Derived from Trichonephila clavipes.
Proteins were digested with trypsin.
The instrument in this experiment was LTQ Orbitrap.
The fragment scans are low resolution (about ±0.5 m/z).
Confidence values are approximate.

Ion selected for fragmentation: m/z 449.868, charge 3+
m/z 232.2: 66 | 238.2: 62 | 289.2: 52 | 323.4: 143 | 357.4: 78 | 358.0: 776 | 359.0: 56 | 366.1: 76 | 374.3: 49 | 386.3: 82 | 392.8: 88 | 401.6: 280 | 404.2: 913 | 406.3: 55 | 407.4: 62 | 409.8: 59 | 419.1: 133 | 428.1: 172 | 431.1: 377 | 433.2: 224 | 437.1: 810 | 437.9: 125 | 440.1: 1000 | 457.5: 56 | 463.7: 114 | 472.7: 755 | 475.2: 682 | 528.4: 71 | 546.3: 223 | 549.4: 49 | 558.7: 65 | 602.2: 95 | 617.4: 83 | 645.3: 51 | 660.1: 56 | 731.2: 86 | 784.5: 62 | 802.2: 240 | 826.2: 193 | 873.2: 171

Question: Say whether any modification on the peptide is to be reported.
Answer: No.

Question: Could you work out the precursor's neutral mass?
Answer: That works out to 1346.582 Da: (m/z − 1.00728) × 3.

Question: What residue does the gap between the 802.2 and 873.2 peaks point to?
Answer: Gap: 71.0 | Match: alanine (A) | Residue mass: 71.0

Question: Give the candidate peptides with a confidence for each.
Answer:
#1 GSGGDSGAAAAAADGGR - 99%

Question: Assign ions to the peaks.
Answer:
* 232.2 = y2
* 238.2 = y5++
* 289.2 = y3
* 366.1 = b10++
* 374.3 = b5
* 386.3 = y4-H2O
* 392.8 = b11-H2O++
* 401.6 = b11++
* 404.2 = y4
* 433.2 = a6
* 437.1 = b12++
* 463.7 = b13-H2O++
* 472.7 = b13++
* 475.2 = y5
* 528.4 = y6-H2O
* 546.3 = y6
* 558.7 = b15++
* 602.2 = y15++
* 617.4 = y7
* 660.1 = b9
* 731.2 = b10
* 802.2 = b11
* 873.2 = b12

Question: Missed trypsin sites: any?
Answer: It has none.